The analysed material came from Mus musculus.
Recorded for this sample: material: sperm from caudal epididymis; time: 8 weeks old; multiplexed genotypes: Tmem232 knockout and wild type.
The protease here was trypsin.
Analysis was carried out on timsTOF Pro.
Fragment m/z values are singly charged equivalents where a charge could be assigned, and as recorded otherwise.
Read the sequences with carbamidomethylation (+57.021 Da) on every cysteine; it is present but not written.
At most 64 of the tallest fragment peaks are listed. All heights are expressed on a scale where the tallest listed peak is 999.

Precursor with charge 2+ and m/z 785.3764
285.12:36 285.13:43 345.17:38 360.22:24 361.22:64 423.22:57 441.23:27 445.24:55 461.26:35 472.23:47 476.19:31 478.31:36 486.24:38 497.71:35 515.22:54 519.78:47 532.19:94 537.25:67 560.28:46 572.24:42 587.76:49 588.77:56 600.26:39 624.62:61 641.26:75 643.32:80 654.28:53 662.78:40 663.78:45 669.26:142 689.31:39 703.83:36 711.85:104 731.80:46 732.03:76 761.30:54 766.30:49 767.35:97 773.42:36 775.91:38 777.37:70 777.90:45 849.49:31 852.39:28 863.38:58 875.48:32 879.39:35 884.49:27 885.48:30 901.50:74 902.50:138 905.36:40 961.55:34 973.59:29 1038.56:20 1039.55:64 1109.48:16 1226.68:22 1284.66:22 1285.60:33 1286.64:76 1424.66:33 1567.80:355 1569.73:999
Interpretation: FHSCHPLETTNVK, probability 99%
Mods: only the fixed ones
Molecular formula: C68H104N20O21S
Monoisotopic mass: 1568.7406 Da
Error: -1.5 ppm
Bond coverage: 9 of 12
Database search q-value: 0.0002
From protein: Leukemia inhibitory factor receptor (Lifr, P42703)
Location: 85-97
Protein's organism: Mus musculus
Measured neutral mass: 1568.738 Da
Marked peaks: 285.13 = b(2); 360.22 = y(3); 461.26 = y(4); 519.78 = y(9)^2; 532.19 = b(4); 641.26 = a(5); 643.32 = y(11)^2; 654.28 = b(11)-NH3^2; 662.78 = b(11)^2; 669.26 = b(5); 711.85 = y(12)^2; 766.30 = b(6); 879.39 = b(7); 901.50 = y(8); 1038.56 = y(9); 1109.48 = b(9); 1285.60 = y(11); 1569.73 = prec